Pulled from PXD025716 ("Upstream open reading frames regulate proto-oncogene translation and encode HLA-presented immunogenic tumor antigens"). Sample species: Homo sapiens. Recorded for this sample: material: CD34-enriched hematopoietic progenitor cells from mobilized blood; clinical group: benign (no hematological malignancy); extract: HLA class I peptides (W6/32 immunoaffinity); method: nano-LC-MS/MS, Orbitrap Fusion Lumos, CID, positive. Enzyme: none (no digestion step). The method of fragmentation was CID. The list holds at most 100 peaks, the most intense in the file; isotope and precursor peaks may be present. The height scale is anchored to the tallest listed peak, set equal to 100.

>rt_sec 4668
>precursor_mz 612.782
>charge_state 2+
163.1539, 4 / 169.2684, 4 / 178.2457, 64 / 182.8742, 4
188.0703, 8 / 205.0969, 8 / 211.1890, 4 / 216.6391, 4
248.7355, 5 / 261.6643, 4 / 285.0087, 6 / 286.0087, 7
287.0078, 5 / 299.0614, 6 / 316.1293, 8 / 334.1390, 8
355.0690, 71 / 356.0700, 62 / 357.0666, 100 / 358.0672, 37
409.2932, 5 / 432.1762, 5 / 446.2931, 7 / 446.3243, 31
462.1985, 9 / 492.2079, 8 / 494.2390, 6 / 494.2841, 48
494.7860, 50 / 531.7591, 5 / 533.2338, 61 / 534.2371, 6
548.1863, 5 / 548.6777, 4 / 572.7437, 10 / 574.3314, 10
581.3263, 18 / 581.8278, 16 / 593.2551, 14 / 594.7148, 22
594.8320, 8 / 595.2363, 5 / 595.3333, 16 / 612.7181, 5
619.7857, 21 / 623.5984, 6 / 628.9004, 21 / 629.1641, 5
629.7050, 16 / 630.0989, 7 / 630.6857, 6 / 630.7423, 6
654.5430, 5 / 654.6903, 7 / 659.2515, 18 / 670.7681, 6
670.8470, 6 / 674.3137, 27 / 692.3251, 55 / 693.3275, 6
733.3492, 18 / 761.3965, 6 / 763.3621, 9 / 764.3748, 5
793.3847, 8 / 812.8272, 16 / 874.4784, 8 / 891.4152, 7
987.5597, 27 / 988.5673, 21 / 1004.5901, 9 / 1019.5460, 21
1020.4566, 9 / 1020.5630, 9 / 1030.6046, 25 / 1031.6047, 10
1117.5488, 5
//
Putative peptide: NTFETVAQEW
How sure: 0.99
Lower-ranked matches: none found
Modifications: none; Elemental formula: C55H77N13O19; Share of listed intensity explained: 21%; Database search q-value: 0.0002; Source protein: Probable helicase senataxin (SETX, Q7Z333); Position in protein: 1754-1763; Protein's organism: Homo sapiens
Fragment ions:
y1: 205.0969
y2-H2O: 316.1293
y2: 334.1390
y3: 462.1985
b4: 492.2079
y4: 533.2338
y4 M+1: 534.2371
b5: 593.2551
b6-H2O: 674.3137
b6: 692.3251
b6 M+1: 693.3275
y6: 733.3492
b7: 763.3621
b8: 891.4152
b9: 1020.4566